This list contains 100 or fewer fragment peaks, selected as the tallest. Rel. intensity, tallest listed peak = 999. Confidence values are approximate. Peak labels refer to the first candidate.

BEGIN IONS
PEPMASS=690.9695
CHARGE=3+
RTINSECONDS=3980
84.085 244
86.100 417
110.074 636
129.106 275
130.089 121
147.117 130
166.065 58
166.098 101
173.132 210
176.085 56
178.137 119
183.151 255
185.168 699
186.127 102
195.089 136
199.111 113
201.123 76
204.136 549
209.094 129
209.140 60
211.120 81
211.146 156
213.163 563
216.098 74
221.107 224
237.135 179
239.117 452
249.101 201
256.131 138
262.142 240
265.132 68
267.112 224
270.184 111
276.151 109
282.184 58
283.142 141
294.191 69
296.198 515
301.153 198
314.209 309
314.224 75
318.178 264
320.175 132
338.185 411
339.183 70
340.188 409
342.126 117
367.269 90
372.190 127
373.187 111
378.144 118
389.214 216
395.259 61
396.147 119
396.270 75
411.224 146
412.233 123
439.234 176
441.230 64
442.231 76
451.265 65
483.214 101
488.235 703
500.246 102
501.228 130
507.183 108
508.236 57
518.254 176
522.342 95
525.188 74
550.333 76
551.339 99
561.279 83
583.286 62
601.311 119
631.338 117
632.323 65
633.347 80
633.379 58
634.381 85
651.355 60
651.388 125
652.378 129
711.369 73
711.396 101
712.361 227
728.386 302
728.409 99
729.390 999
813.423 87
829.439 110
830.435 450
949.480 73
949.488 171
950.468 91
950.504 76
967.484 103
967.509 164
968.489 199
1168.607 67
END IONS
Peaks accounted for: 262.142 = y2 +DK; 488.235 = y4 +PE; 601.311 = y5 +L; 267.112 = b2 +EH; 396.147 = b3 +E; 525.188 = b4 +E; 130.089 = y1-NH3; 249.101 = b2-H2O; 378.144 = b3-H2O; 507.183 = b4-H2O; 239.117 = a2
Proposed sequence: EHEEEQDSSLNTALPEDK [fairly confident, 90%]
Mods: none; Molecular formula: C84H131N23O38; Calculated monoisotopic mass: 2069.9025 Da; Precursor mass error: -7.7 ppm; Share of listed intensity explained: 14%; Bond coverage: 6 of 17; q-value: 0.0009; Neutral mass: 2069.887 Da; Order not shown by the fragments: E1-H2, E5-A13, P15-E16, D17-K18
Another precursor seems to contribute: LVTVHTPIEANGK (2+, m/z 689.88): 318.178 = y3; 389.214 = y4; 518.254 = y5; 550.333 = b5; 631.338 = y6; 728.386 = y7; 829.439 = y8

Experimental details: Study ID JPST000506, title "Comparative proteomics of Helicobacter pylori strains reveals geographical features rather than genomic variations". Experimental condition: organism: Helicobacter pylori. For digestion, trypsin was used.